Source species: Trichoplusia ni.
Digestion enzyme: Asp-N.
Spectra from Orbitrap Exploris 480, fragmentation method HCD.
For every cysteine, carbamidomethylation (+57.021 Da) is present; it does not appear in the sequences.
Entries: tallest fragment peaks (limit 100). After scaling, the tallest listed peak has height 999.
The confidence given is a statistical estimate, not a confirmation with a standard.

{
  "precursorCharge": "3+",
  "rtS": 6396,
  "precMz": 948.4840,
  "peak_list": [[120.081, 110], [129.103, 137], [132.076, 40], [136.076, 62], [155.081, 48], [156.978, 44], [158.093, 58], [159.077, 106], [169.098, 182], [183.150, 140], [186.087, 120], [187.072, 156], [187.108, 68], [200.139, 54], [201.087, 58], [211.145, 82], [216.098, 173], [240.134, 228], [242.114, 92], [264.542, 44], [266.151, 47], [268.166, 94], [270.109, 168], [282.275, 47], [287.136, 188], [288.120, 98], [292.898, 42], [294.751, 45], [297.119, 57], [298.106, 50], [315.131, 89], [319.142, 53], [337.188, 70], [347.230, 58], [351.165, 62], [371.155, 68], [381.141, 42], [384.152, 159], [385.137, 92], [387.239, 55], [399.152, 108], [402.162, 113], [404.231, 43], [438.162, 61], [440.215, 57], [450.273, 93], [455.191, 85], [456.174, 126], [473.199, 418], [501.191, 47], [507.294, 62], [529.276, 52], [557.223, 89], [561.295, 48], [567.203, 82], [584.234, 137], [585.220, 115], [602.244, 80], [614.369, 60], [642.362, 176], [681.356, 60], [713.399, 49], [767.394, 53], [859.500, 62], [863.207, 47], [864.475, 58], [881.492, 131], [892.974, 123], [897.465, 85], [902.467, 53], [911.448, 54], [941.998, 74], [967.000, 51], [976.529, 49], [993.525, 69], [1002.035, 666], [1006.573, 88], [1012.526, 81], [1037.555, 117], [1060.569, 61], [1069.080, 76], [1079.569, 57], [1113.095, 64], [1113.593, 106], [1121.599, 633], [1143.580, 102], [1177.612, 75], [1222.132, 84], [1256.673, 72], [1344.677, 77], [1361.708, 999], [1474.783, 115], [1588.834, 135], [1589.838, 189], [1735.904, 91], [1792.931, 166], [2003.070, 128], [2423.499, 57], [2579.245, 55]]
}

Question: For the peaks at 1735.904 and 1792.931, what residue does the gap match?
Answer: With a residue mass of 57.021, glycine (G) matches the gap of 57.027.

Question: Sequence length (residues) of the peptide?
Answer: 26 residues in total.

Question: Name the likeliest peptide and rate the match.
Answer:
#1 DATNAEPAAPIGFNLPEEFQERVKIS, probability 0.99

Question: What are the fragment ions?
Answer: imm F 120.081 | internal NA-CO 158.093 | a2 159.077 | internal PA 169.098 | internal PI-CO 183.150 | internal NA 186.087 | b2 187.072 | internal AE 201.087 | internal PI 211.145 | internal TN 216.098 | internal PAA 240.134 | internal PIG 268.166 | b3-H2O 270.109 | internal ATN 287.136 | b3 288.120 | internal NAE-H2O 297.119 | internal NAE 315.131 | internal GFN 319.142 | internal PAAP 337.188 | y3 347.230 | b4-H2O 384.152 | b4-NH3 385.137 | b4 402.162 | internal PAAPI 450.273 | b5-H2O 455.191 | b5-NH3 456.174 | b5 473.199 | internal PAAPIG 507.294 | internal PIGFN 529.276 | b6-H2O 584.234 | b6-NH3 585.220 | b6 602.244 | internal PIGFNL 642.362 | y11++ 681.356 | y7 859.500 | y17-NH3++ 993.525 | y17++ 1002.035 | y8 1006.573 | y18++ 1037.555 | y20-NH3++ 1113.095 | y20-NH3++ iso1 1113.593 | y20++ 1121.599 | y21-NH3++ 1177.612 | y11-NH3 1344.677 | y11 1361.708 | y12 1474.783 | y13 1588.834 | y13 iso1 1589.838 | y14 1735.904 | y15 1792.931 | y17 2003.070

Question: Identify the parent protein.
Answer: Sequestosome-1-like isoform X1 (LOC113496361, A0A7E5VT66), residues 433 to 458.

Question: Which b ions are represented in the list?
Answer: b2, b3, b4, b5 and b6.

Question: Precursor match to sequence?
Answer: Calculated m/z: 948.4785; error: +5.8 ppm.

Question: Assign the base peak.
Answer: m/z 1361.708 is due to y11, that is, the last 11 residues (PEEFQERVKIS), charge 1+.